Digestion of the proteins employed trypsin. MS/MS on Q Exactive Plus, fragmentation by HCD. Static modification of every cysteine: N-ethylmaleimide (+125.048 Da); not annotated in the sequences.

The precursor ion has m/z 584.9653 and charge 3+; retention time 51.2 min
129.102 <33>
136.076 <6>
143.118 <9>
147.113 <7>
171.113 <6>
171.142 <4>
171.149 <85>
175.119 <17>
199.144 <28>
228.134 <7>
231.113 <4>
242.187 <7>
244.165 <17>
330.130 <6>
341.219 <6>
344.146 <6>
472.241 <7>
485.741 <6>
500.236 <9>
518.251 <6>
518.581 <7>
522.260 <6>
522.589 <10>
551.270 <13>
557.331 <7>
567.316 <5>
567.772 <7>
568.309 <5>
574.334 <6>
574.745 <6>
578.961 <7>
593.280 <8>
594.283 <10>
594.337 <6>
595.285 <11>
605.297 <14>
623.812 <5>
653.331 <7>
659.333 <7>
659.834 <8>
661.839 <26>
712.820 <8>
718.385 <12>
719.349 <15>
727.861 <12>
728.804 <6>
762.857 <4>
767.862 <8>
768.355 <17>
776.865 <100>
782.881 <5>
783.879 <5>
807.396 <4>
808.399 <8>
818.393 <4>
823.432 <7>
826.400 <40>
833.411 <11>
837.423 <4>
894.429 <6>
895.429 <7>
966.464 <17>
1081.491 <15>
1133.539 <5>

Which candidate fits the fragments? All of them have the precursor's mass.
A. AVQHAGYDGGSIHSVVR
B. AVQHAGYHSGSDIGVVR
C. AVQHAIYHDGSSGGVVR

Answer: C, AVQHAIYHDGSSGGVVR. Totals of matched b and y ions: 5 for A, 5 for B and 11 for C.

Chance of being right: 99%
Fragment assignments: 136.08: imm(Y); 143.12: a2; 171.11: b2; 175.12: y1; 485.74: y10^2+; 518.25: b9^2+; 574.33: y6; 578.96: p-18^3+; 623.81: y12^2+; 659.33: y13^2+; 659.83: y13^2+ iso1; 718.39: y8; 719.35: y14-17^2+; 727.86: y14^2+; 782.88: y15-18^2+; 833.41: y9; 1133.54: y11